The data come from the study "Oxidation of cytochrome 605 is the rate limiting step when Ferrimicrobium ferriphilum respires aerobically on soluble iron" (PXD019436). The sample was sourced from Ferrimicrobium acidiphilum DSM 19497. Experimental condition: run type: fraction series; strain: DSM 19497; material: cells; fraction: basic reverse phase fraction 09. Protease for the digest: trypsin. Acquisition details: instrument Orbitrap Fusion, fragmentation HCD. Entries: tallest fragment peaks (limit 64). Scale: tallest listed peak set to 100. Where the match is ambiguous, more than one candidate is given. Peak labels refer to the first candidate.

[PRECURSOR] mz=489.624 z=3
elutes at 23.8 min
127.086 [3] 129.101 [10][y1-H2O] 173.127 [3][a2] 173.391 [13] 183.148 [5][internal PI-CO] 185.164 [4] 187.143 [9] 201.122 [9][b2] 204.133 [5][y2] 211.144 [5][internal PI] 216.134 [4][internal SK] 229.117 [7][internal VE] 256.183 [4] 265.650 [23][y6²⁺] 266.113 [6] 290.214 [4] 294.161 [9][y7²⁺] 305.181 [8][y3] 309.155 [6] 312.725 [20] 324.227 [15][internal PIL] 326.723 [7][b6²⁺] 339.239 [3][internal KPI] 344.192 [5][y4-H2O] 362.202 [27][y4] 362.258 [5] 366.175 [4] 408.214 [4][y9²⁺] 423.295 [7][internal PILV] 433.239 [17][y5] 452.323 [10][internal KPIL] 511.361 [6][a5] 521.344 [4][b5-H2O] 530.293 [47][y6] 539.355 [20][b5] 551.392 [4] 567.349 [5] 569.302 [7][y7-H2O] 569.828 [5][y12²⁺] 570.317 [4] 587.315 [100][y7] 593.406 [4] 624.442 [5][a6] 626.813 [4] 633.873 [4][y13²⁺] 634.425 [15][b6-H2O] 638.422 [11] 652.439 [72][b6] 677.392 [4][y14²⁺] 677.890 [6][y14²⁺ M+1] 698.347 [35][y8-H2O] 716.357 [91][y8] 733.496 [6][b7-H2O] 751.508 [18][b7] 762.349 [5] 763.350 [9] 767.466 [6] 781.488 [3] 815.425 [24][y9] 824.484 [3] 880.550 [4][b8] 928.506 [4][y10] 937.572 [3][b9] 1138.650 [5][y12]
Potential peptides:
1. LSKPILVEGPAGTGK	99%
Modified residues: none
Theoretical neutral mass: 1465.8504 Da
Share of listed intensity explained: 83%
Cleavages seen: 12 of 14
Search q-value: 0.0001
Species: Ferrimicrobium acidiphilum
Observed mass: 1465.850 Da